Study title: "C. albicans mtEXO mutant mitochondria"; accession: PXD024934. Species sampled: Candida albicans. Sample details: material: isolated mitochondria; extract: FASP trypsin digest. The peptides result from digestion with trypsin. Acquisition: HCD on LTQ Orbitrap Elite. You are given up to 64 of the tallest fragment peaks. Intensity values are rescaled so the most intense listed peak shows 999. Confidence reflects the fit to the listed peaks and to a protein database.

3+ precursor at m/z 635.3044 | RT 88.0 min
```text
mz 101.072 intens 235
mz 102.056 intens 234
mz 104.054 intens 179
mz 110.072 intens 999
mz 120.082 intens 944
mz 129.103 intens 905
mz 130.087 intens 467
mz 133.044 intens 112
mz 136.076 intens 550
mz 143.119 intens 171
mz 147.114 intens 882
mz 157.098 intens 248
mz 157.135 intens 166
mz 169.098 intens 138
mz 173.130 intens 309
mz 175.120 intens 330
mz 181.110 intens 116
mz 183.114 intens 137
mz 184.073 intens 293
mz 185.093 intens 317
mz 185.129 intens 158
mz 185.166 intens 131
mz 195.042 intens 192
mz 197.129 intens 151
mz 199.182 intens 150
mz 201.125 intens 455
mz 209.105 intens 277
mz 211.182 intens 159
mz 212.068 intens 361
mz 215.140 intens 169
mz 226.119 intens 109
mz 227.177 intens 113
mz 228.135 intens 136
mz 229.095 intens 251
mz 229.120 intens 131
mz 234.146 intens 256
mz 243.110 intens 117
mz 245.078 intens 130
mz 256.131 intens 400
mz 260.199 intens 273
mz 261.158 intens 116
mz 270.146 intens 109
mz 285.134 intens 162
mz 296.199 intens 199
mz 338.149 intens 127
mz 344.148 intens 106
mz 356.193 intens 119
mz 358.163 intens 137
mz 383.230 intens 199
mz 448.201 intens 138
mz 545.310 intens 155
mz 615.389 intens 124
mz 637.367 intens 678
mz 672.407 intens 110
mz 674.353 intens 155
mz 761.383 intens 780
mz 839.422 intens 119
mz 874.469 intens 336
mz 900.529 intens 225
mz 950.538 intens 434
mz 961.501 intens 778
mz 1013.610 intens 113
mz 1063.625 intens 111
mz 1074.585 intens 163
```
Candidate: NNNMDDHISTFNQILK 0.90
Modified residues: none; Elemental formula: C80H126N24O28S; Calculated monoisotopic mass: 1902.8894 Da; Error: +1.0 ppm; Explained intensity: 36%; Backbone bonds with an ion: 6 of 15; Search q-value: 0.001; Protein's organism: Candida albicans; Observed mass: 1902.891 Da; Residues whose order the peaks leave open: N3-H7, S9-F11, N12-I14
Peaks accounted for: {"110.072": "Imm-H", "120.082": "Imm-F", "129.103": "y1-H2O", "147.114": "y1", "130.087": "y1-NH3", "950.538": "y8", "212.068": "b2-NH3", "260.199": "y2", "229.095": "b2", "101.072": "Imm-Q", "104.054": "Imm-M", "615.389": "y5", "356.193": "internal NQI", "1063.625": "y9"}